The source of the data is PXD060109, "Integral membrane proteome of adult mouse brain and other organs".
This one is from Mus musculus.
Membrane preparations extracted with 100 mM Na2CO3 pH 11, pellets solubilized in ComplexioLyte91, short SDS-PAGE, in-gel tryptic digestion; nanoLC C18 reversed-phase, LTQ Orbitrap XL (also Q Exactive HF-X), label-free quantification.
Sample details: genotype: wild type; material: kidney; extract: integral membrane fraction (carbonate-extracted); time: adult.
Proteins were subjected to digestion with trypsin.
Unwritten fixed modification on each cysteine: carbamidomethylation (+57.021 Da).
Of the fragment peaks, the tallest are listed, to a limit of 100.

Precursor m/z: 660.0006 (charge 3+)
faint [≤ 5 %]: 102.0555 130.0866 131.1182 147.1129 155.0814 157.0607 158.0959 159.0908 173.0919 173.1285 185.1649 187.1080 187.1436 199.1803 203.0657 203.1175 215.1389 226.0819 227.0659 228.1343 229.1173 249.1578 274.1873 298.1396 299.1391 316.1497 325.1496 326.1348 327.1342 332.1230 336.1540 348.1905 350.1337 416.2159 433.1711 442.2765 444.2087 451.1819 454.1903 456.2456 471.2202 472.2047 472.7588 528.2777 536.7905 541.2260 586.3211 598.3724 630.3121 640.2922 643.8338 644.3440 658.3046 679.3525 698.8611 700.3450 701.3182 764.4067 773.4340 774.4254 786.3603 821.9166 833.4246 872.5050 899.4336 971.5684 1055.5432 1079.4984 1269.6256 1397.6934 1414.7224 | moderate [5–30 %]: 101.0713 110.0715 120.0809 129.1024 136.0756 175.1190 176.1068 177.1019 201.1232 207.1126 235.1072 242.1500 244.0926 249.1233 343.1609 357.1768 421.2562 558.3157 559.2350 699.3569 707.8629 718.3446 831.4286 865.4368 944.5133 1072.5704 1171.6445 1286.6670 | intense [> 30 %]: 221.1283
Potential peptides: {"TFSDIQDVQILCHFVR": "firm, 99%"}
Modifications: only the fixed ones
Elemental formula: C88H136N24O26S
Theoretical neutral mass: 1976.9778 Da
Precursor error: +1.1 ppm
Share of listed intensity explained: 77%
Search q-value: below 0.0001
Source protein: Peroxisomal sarcosine oxidase (Pipox, Q9D826)
Position in protein: 288-303
Species: Mus musculus
Neutral mass: 1976.980 Da
Order not fixed by the main ion series: T1-F2
Assigned peaks: 221.13 (a2), 120.08 (imm(F)), 831.43 (y6), 1072.57 (y8), 718.34 (y5), 944.51 (y7), 249.12 (b2), 175.12 (y1), 101.07 (imm(Q)), 1286.67 (y10), 558.32 (y4), 699.36 (y11-NH3++), 244.09 (internal QD), 1171.64 (y9), 865.44 (y14++), 357.18 (internal DIQ), 235.11 (internal FS), 242.15 (internal IQ), 343.16 (internal QDV), 201.12 (internal DI-CO), 421.26 (y3), 707.86 (y11++), 110.07 (imm(H)), 207.11 (internal FS-CO), 316.15 (internal SDI), 698.86 (y11-H2O++), 1414.72 (y11), 274.19 (y2), 764.41 (y12++), 228.13 (internal VQ), 1055.54 (y8-NH3), 643.83 (y10++), 451.18 (b4), 586.32 (y9++), 528.28 (y8-NH3++), 203.07 (internal SD), 298.14 (internal SDI-H2O), 350.13 (internal FSD), 472.20 (internal DIQD), 444.21 (internal SDIQ), 229.12 (internal DI), 336.15 (b3), 456.25 (internal IQDV), 471.22 (internal QDVQ), 821.92 (y13++), 536.79 (y8++), 433.17 (b4-H2O), 1397.69 (y11-NH3), 701.32 (y5-NH3), 332.12 (internal FSD-H2O), 472.76 (y7++), 416.22 (y6++)